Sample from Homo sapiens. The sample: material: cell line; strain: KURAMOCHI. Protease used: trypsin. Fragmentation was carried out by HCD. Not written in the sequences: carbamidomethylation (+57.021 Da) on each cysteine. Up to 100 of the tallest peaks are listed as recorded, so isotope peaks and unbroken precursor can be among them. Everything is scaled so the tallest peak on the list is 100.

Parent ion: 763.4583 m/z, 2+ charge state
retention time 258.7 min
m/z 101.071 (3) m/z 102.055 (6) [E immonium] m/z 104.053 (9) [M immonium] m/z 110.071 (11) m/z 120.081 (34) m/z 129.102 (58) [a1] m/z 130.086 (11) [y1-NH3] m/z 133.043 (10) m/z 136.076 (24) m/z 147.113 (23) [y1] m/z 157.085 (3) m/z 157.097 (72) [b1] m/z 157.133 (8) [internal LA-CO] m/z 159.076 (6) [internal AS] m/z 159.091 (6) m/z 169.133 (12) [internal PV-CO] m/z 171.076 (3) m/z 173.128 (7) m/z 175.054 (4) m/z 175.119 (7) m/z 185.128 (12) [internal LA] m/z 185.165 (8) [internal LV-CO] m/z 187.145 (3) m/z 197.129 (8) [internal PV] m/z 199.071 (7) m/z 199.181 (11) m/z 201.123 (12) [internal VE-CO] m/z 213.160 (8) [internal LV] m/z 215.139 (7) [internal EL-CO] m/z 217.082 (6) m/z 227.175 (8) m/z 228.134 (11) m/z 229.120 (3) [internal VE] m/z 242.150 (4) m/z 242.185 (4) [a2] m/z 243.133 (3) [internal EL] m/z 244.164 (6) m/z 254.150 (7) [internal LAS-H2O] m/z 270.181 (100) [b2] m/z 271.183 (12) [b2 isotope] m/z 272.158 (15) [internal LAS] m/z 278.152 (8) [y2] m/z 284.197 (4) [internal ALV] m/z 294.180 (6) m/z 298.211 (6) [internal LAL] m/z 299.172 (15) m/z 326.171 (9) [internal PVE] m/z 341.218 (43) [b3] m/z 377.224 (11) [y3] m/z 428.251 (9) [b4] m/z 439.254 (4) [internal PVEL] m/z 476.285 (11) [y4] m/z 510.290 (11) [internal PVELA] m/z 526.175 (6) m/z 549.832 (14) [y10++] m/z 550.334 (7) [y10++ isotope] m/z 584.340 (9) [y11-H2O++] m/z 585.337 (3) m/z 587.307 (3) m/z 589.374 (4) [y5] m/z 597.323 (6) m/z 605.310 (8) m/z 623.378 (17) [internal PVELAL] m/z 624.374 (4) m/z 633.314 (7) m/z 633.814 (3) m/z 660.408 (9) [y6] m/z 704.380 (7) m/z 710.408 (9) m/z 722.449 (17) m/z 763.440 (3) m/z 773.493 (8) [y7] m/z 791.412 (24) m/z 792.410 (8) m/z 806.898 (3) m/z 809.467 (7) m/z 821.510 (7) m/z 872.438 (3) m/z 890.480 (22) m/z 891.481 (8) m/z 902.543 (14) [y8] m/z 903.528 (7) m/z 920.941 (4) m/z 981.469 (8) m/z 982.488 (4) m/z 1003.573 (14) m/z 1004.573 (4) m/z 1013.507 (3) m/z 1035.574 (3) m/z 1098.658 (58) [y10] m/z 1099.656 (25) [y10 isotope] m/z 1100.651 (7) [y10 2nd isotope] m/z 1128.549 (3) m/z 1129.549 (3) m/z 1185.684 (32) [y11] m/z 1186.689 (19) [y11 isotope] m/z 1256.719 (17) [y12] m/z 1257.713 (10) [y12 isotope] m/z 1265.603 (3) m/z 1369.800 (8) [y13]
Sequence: (carb)-ILASPVELALVVMK
Match probability: 0.99
Modified residues: carbamylation on the N-terminus | Elemental formula: C70H124N16O19S | Monoisotopic mass: 1524.8949 Da | Cleavages seen: 12 of 13 | Protein: UDP-glucose:glycoprotein glucosyltransferase 1 (UGGT1, Q9NYU2) | Location: 334-347 | Species: Homo sapiens | Precursor neutral mass: 1524.902 Da